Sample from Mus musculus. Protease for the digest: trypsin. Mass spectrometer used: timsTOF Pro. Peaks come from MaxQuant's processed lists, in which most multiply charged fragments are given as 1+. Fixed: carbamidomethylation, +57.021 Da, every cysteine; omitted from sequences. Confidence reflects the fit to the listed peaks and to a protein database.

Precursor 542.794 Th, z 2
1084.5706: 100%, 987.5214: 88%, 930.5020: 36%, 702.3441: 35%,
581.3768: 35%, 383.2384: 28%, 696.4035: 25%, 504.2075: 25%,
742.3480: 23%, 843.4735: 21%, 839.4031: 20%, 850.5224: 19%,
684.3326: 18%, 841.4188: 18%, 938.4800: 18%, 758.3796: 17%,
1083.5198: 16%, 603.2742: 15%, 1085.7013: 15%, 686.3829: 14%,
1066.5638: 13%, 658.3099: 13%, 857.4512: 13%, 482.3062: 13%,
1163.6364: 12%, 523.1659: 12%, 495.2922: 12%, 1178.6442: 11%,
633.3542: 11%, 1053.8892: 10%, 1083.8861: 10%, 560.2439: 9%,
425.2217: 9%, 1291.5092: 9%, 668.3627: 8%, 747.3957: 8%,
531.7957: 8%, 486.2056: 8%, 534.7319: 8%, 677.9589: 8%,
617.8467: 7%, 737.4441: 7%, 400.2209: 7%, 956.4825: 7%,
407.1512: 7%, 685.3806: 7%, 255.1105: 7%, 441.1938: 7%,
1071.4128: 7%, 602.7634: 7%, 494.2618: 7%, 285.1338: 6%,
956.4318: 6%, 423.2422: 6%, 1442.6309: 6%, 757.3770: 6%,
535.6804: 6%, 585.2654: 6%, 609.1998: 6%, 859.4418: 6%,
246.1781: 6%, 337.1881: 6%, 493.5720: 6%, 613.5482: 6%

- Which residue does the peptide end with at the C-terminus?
  Lysine, K.

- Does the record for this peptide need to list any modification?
  No, nothing to report.

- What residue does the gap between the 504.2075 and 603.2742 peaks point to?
  Subtraction gives 99.0667, which matches the residue mass of valine (V) (99.0684).

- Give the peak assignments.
    246.1781 y2
  383.2384 y3
  482.3062 y4
  494.2618 y9(2+)
  504.2075 b5
  581.3768 y5
  585.2654 b6-H2O
  603.2742 b6
  684.3326 b7-H2O
  696.4035 y6
  702.3441 b7
  839.4031 b8
  843.4735 y7
  930.5020 y8
  938.4800 b9
  987.5214 y9
  1084.5706 precursor

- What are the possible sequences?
  1. PGSFDVVHVK	high, 99%

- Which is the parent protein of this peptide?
  Small ribosomal subunit protein eS4 (Rps4x, P62702), residues 202 to 211 (not unique: other genes encoding it, 1).

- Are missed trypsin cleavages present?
  Missed cleavages: none.

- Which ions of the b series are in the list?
  b5, b6, b7, b8 and b9.

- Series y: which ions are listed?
  y2, y3, y4, y5, y6, y7, y8 and y9.